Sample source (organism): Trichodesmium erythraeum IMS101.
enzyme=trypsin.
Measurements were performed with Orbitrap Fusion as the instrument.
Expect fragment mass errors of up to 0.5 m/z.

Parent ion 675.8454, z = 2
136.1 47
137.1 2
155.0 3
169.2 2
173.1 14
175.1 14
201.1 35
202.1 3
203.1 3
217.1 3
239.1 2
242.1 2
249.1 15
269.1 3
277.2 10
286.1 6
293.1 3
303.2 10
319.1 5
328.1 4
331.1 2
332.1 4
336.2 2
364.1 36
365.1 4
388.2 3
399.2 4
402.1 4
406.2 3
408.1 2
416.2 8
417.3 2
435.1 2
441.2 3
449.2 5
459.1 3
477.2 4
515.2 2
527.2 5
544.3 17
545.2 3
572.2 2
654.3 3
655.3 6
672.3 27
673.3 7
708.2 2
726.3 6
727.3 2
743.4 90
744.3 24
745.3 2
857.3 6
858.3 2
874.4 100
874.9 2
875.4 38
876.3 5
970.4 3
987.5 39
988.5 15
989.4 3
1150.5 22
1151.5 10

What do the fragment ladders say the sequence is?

From precursor m/z 675.8454 and charge 2+, the neutral mass comes to 1349.676 Da.

Starting from water plus a proton (19.018), the y series reads from the C-terminus:
y1 175.1: +156.1 = R
y2 303.2: +128.1 = K/Q
y3 416.2: +113.0 = L/I
y4 544.3: +128.1 = K/Q
y5 672.3: +128.0 = K/Q
y6 743.4: +71.1 = A
y7 874.4: +131.0 = M
y8 987.5: +113.1 = L/I
y9 1150.5: +163.0 = Y
The whole peptide (MH+) lies 200.2 above the last y ion, matching a gap, perhaps A + E, or L/I + S, or T + V

b ions read from the N-terminal end; the starting point is a proton (1.007):
b2 201.1: +200.1 = a gap, perhaps A + E, or L/I + S, or T + V
b3 364.1: +163.0 = Y
b4 477.2: +113.1 = L/I

These singly charged ions give only part of the sequence: <gap 200.1>YLMA(K/Q)(K/Q)L(K/Q)R. L stands for leucine or isoleucine, which have the same mass.

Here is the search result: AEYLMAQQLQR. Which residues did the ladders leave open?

200.1: AE, 200.080 by calculation
Peptide mass: 1349.676 Da (calculated).

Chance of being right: 99%
Peaks accounted for: {"136.1": "imm Y", "173.1": "a(2)", "175.1": "y(1)", "201.1": "b(2)", "286.1": "y(2)-NH3", "303.2": "y(2)", "336.2": "a(3)", "364.1": "b(3)", "365.1": "b(3) iso1", "399.2": "y(3)-NH3", "416.2": "y(3)", "417.3": "y(3) iso1", "449.2": "a(4)", "477.2": "b(4)", "527.2": "y(4)-NH3", "544.3": "y(4)", "545.2": "y(4) iso1", "654.3": "y(5)-H2O", "655.3": "y(5)-NH3", "672.3": "y(5)", "673.3": "y(5) iso1", "726.3": "y(6)-NH3", "727.3": "y(6)-NH3 iso1", "743.4": "y(6)", "744.3": "y(6) iso1", "857.3": "y(7)-NH3", "858.3": "y(7)-NH3 iso1", "874.4": "y(7)", "970.4": "y(8)-NH3", "987.5": "y(8)", "988.5": "y(8) iso1", "1150.5": "y(9)", "1151.5": "y(9) iso1"}